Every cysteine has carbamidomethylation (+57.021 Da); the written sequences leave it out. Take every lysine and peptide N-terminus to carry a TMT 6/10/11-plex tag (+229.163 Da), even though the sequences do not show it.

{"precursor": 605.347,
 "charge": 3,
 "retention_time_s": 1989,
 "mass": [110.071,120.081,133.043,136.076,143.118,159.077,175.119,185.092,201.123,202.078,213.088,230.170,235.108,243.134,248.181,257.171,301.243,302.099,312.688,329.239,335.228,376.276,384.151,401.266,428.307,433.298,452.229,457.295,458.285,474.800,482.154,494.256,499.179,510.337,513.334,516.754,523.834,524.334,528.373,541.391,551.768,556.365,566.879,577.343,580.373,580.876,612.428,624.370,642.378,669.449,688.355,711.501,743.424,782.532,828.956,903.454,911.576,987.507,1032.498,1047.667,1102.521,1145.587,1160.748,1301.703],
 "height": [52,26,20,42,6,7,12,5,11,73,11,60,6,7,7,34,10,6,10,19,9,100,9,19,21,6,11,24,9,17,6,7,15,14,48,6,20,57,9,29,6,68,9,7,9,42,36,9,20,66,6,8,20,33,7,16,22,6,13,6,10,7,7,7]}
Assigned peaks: 110.07 [imm(H)] | 133.04 [imm(C(cam))] | 230.17 [tag ion] | 243.13 [internal LE] | 257.17 [y_2(2+)] | 301.24 [a_1] | 312.69 [y_3-H2O(2+)] | 329.24 [b_1] | 376.28 [y_1] | 452.23 [y_5(2+)] | 457.30 [b_2] | 513.33 [y_2] | 516.75 [y_6(2+)] | 528.37 [a_3] | 556.37 [b_3] | 624.37 [y_3-H2O] | 642.38 [y_3] | 669.45 [b_4] | 743.42 [y_4] | 782.53 [b_5] | 903.45 [y_5] | 911.58 [b_6] | 1032.50 [y_6] | 1145.59 [y_7] | 1301.70 [b_9]
Plausible peptides:
* VQVILECTEHK (99%)
Modified residues: only the fixed ones | Chemical formula: C74[13C]8H138N18[15N]2O23S | Calculated monoisotopic mass: 1813.0174 Da | Bond coverage: 10 of 10 | Precursor neutral mass: 1813.019 Da

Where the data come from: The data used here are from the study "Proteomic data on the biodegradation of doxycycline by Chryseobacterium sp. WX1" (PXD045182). Species of origin: Chryseobacterium sp. P567. Sample details: strain: WX1; material: cells; time: 24 h; medium: doxycycline degradation medium. Proteins were digested with trypsin. The fragmentation method was HCD, and the measurements were made on Orbitrap Exploris 480.